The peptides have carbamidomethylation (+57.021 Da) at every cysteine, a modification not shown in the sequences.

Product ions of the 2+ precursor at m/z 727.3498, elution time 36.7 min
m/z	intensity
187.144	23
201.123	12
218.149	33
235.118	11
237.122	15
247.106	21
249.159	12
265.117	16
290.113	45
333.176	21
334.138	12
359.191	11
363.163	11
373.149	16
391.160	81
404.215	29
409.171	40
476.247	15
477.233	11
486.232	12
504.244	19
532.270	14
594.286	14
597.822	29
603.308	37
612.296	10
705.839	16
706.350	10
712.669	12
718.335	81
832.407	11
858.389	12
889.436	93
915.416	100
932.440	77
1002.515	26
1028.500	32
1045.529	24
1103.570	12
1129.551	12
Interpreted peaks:
  218.15 y2 +AK
  333.18 y3 +D
  404.22 y4 +A
  532.27 y5 +Q
  603.31 y6 +A
  718.34 y7 +D
  932.44 y9 +GR[+0.9840]
  1045.53 y10 +I
  409.17 b4
  201.12 y2-17
  858.39 y8-17
  915.42 y9-17
  1028.50 y10-17
  1129.55 y11-17
  290.11 b3-18
  391.16 b4-18
  504.24 b5-18
  237.12 YT-28 internal
  247.11 YT-18 internal
  265.12 YT internal
Candidate sequences:
- GSYTIGR[+0.9840]DAQADAK (very high)
Mods: citrullination on R7
Formula: C60H96N18O24
Error: +0.4 ppm
Share of listed intensity explained: 66%
Cleavages seen: 8 of 13
Source protein: BTB/POZ domain-containing protein KCTD12 (KCTD12, Q96CX2)
Organism: Homo sapiens
Order taken from the database: G1-T4, G6-R7, A13-K14

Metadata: This sample is of Homo sapiens origin. Conditions of this sample: material: monocyte culture supernatant (secretome); method: SDS-PAGE in-gel digest, nanoLC-MS/MS Q Exactive HCD, label-free. enzyme=trypsin. Tandem mass spectra were obtained by HCD.